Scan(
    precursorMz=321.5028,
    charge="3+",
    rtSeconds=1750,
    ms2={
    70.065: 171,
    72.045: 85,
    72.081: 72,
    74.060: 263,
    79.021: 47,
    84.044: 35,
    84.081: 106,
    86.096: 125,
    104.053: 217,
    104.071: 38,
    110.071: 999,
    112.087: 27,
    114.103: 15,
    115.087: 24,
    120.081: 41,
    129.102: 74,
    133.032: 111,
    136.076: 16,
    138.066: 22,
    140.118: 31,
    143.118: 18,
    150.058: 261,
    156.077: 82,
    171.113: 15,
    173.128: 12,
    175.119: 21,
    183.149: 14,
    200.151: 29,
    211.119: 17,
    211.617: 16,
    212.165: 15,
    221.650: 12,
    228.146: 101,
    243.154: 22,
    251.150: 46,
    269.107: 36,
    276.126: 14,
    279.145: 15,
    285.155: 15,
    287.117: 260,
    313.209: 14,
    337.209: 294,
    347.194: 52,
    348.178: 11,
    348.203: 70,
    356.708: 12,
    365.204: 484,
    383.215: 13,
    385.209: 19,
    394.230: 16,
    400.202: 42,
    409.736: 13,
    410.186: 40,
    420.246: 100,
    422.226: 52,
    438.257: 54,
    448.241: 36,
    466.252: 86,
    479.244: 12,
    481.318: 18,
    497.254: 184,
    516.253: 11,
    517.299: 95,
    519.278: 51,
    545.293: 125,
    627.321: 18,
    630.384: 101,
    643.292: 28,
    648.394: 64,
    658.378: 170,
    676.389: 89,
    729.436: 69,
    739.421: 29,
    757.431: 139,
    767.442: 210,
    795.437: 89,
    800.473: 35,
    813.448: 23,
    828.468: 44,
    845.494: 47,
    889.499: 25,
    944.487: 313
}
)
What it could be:
* RAHTPLHM (90%)
Mods: none
Calculated mass: 961.4916 Da
Bonds covered: 6 of 7
Protein match: Probable palmitoyltransferase ZDHHC24 (ZDHHC24, Q6UX98)
Protein positions: 166-173
Order not shown by the fragments: R1-A2
Peak labels:
y1 150.058
y2 287.117
y3 400.202
y4 497.254
b2 228.146
b3 365.204
b4 466.252
b6 676.389
b7 813.448
y2-H2O 269.107
y4-H2O 479.244
b2-NH3 211.119
b3-H2O 347.194
b3-NH3 348.178
b4-H2O 448.241
b5-H2O 545.293
b6-H2O 658.378
b7-H2O 795.437
a2 200.151
a3 337.209
a4 438.257
a6 648.394
int LH 251.150
int PLH 348.203
imm(P) 70.065
imm(T) 74.060
imm(L/I) 86.096
imm(M) 104.053
imm(H) 110.071
imm(R-NH3) 112.087

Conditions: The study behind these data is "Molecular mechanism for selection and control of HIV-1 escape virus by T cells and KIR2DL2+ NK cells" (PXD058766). The study covers Homo sapiens and Human immunodeficiency virus 1. No protease step here; the peptides were measured undigested. MS/MS acquired on Q Exactive HF.